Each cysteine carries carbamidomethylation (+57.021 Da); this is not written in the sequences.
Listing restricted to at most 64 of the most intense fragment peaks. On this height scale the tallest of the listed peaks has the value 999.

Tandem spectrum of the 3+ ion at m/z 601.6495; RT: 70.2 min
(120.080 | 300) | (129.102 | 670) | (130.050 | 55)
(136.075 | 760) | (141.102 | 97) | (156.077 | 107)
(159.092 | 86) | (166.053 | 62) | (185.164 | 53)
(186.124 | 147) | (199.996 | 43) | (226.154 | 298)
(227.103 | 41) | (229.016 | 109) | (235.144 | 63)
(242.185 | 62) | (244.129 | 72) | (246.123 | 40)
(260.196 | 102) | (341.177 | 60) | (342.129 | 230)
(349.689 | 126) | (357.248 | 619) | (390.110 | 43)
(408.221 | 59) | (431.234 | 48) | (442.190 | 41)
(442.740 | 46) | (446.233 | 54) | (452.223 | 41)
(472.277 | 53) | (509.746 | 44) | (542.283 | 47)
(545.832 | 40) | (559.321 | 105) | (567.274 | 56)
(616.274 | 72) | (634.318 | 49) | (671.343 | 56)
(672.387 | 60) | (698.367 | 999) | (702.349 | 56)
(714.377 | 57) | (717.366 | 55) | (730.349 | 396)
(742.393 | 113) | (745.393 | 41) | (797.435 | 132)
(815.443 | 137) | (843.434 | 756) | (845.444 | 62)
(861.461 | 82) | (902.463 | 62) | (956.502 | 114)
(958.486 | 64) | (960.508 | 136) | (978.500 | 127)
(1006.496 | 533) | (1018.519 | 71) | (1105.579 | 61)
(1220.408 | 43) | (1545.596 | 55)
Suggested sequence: KVLCGGDIYVPEDPKL
Certainty: highly likely, 90%
PTMs: only the fixed ones; Molecular formula: C81H131N19O25S; Calculated mass: 1801.9284 Da; Mass error: -1.0 ppm; Explained intensity: 62%; Cleavages seen: 7 of 15; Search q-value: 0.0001; Organism: Homo sapiens; Neutral mass: 1801.927 Da; Order taken from the database: K1-D7, P11-E12, K15-L16
Explained peaks: 136.075 Imm-Y, 226.154 int PK, 227.103 int PE, 242.185 y2-H2O, 260.196 y2, 341.177 y6-NH3²⁺, 342.129 int PED, 349.689 y6²⁺, 357.248 y3, 390.110 int CGGD, 472.277 y4, 567.274 int PEDPK, 698.367 y6, 730.349 b7, 797.435 y7, 815.443 a8, 843.434 b8, 960.508 y8, 978.500 a9, 1006.496 b9, 1105.579 b10

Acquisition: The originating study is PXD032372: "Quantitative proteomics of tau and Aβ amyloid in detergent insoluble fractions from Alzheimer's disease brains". The sample derives from Homo sapiens. Conditions of this sample: material: frontal cortex; clinical group: Alzheimer's disease. Digestion protease: Lys-N. The measurements used Orbitrap Eclipse as the mass spectrometer and HCD for fragmentation.